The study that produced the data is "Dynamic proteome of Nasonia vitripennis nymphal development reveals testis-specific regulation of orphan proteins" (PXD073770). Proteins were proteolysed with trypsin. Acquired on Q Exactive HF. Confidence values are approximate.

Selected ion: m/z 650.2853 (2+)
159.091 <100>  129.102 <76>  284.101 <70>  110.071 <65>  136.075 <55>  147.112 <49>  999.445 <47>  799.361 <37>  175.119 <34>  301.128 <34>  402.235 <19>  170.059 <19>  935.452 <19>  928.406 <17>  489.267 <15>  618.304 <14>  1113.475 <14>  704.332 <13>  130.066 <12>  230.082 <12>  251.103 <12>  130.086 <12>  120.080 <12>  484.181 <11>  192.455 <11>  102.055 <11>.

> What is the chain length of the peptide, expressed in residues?
11 residues.

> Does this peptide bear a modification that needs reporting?
Yes. Modification(s): oxidation on M6.

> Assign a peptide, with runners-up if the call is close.
WNAEYM(+15.99)SPSAK
Chance of being right: 99%

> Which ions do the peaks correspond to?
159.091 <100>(W immonium)  129.102 <76>(y1-H2O)  284.101 <70>(b2-NH3)  110.071 <65>(unknown)  136.075 <55>(Y immonium)  147.112 <49>(y1)  999.445 <47>(y9)  799.361 <37>(y7)  175.119 <34>(unknown)  301.128 <34>(b2)  402.235 <19>(y4)  170.059 <19>(unknown)  935.452 <19>(y9-CH4SO)  928.406 <17>(y8)  489.267 <15>(y5)  618.304 <14>(unknown)  1113.475 <14>(y10)  704.332 <13>(unknown)  130.066 <12>(unknown)  230.082 <12>(unknown)  251.103 <12>(unknown)  130.086 <12>(y1-NH3)  120.080 <12>(unknown)  484.181 <11>(b4-NH3)  192.455 <11>(unknown)  102.055 <11>(E immonium).

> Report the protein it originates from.
Metaxin-2 (A0A7M7Q1R2), residues 115 to 125; the same sequence is also encoded elsewhere (other genes: 7).

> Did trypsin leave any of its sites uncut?
None were missed.